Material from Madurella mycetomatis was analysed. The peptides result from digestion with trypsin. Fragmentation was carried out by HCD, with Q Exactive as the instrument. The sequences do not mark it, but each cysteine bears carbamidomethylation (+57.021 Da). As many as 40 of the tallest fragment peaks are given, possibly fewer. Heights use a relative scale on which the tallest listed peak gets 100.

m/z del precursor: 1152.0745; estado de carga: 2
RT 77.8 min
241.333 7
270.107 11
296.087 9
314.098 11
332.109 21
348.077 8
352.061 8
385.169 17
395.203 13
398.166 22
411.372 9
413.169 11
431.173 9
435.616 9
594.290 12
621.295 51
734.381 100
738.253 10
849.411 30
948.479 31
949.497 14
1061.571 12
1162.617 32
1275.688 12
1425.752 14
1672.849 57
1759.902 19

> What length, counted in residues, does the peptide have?
Peptide length = 21 residues.

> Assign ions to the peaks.
395.203: y(3)
621.295: y(5)
734.381: y(6)
849.411: y(7)
948.479: y(8)
1061.571: y(9)
1162.617: y(10)
1275.688: y(11)
1672.849: y(15)
1759.902: y(16)
332.109: b(3)
431.173: b(4)
314.098: b(3)-18
413.169: b(4)-18
270.107: PGD internal
398.166: PGDQ internal

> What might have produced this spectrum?
ESDVLSPGDQLTIVDLPEYGR
Est. probability: 0.99